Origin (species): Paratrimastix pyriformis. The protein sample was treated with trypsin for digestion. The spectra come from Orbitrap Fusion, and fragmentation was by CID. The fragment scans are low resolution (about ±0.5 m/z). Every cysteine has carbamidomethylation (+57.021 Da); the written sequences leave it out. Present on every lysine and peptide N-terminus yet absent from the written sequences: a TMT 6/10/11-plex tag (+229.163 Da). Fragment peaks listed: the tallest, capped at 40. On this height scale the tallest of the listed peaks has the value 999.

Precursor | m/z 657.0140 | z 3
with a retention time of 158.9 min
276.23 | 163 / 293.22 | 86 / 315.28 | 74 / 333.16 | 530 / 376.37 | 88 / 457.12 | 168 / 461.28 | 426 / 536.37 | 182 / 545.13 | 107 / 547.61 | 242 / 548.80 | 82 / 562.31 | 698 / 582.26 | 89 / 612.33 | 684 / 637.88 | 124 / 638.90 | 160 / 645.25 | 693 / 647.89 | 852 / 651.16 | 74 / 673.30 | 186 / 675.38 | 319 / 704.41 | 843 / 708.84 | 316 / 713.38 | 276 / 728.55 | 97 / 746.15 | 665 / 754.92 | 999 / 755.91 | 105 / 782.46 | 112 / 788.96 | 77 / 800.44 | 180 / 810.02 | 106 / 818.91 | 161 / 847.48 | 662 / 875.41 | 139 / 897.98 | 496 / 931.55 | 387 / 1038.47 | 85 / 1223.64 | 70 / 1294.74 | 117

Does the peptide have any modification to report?
No, none.

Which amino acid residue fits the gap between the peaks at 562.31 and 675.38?
Taking the difference yields 113.07, in agreement with leucine or isoleucine (L/I), residue mass 113.08.

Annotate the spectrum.
276.23 = y2, 333.16 = y3, 461.28 = y4, 562.31 = y5, 675.38 = y6, 875.41 = y8, 1038.47 = y9, 713.38 = b5, 800.44 = b6, 931.55 = b7, 547.61 = b8^2, 1223.64 = b9, 612.33 = b9^2, 1294.74 = b10, 647.89 = b10^2, 704.41 = b11^2, 754.92 = b12^2, 818.91 = b13^2, 847.48 = b14^2, 897.98 = b15^2, 582.26 = b4-H2O, 782.46 = b6-H2O, 638.90 = b10-H2O^2, 746.15 = b12-H2O^2, 810.02 = b13-H2O^2, 315.28 = a1, 651.16 = parent-H2O^3

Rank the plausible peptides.
LADALSMYEALTQGTR 99%

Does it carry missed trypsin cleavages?
There are none.

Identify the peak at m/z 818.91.
The peak at m/z 818.91 belongs to b13^2, i.e. the first 13 residues (LADALSMYEALTQ), charge 2+.